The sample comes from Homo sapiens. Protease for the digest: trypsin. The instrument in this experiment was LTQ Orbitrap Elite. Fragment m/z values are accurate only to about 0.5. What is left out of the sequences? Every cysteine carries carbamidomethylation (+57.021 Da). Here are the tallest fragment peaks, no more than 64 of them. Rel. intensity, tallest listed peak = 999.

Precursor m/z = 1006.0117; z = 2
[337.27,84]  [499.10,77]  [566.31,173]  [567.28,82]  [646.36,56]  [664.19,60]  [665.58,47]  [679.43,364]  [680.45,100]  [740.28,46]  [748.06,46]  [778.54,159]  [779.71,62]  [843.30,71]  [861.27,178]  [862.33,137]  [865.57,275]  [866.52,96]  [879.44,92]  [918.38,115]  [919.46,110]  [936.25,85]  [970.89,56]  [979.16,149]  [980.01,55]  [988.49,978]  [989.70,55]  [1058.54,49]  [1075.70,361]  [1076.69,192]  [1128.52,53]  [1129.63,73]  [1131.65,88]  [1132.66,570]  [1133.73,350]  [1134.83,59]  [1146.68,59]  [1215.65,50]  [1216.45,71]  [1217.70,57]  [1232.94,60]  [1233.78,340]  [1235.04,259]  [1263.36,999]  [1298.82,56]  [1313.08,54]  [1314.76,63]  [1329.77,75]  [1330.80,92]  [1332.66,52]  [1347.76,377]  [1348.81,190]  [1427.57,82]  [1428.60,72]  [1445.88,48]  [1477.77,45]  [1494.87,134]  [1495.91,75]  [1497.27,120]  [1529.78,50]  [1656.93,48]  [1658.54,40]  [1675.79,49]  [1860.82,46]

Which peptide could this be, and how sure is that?
1. EEEEFNTGPLSVLTQSVK[+4.0251] - 99%

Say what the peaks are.
337.27 (y3), 499.10 (b4-18), 566.31 (y5), 567.28 (y5 iso1), 646.36 (b5-18), 664.19 (b5), 665.58 (y13-18^2), 679.43 (y6), 680.45 (y6 iso1), 748.06 (y14^2), 778.54 (y7), 779.71 (y7 iso1), 861.27 (b7-18), 865.57 (y8), 866.52 (y8 iso1), 879.44 (b7), 918.38 (b8-18), 936.25 (b8), 1075.70 (y10), 1076.69 (y10 iso1), 1128.52 (b10-18), 1129.63 (b10-17), 1132.66 (y11), 1133.73 (y11 iso1), 1146.68 (b10), 1215.65 (b11-18), 1216.45 (b11-17), 1233.78 (y12), 1314.76 (b12-18), 1329.77 (y13-18), 1330.80 (y13-17), 1332.66 (b12), 1347.76 (y13), 1348.81 (y13 iso1), 1427.57 (b13-18), 1445.88 (b13), 1477.77 (y14-17), 1494.87 (y14), 1495.91 (y14 iso1), 1529.78 (b14-17), 1656.93 (b15-18), 1860.82 (b17)

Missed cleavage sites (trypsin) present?
Zero.

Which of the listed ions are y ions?
y3, y5, y6, y7, y8, y10, y11, y12, y13 and y14.